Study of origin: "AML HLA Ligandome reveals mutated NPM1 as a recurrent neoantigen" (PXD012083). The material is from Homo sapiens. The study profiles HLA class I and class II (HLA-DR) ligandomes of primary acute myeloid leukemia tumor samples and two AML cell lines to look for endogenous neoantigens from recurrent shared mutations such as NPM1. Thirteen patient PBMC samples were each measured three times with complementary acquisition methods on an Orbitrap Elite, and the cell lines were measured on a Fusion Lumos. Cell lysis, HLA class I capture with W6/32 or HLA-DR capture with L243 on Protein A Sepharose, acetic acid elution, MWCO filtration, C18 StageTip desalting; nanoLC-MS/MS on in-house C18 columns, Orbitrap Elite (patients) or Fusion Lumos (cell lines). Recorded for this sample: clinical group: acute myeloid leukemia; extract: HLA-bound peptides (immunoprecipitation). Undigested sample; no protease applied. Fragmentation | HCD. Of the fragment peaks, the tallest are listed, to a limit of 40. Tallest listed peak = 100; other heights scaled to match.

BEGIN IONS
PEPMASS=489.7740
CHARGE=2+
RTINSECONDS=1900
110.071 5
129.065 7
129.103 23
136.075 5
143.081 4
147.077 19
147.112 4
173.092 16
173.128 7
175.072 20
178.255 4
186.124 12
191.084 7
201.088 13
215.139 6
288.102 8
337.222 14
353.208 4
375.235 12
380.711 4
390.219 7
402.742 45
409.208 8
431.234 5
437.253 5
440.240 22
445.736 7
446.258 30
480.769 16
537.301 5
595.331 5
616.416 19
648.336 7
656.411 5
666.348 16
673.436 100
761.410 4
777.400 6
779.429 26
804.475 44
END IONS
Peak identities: 375.235 y3, 616.416 y5, 673.436 y6, 337.222 y6^2+, 804.475 y7, 402.742 y7^2+, 446.258 y8^2+, 175.072 b2, 380.711 b7^2+, 431.234 b8^2+, 656.411 y6-NH3, 437.253 y8-H2O^2+, 288.102 b3-H2O, 147.077 a2, 480.769 parent-H2O^2+, 186.124 internal GK
Likeliest peptide: SSMGKIRTV
How sure: high
Formula: C40H75N13O13S
Calculated monoisotopic mass: 977.5328 Da
Precursor error: +0.7 ppm
Explained intensity: 62%
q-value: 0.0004
Taxon: Homo sapiens
Stretches of unproven order: K5-I6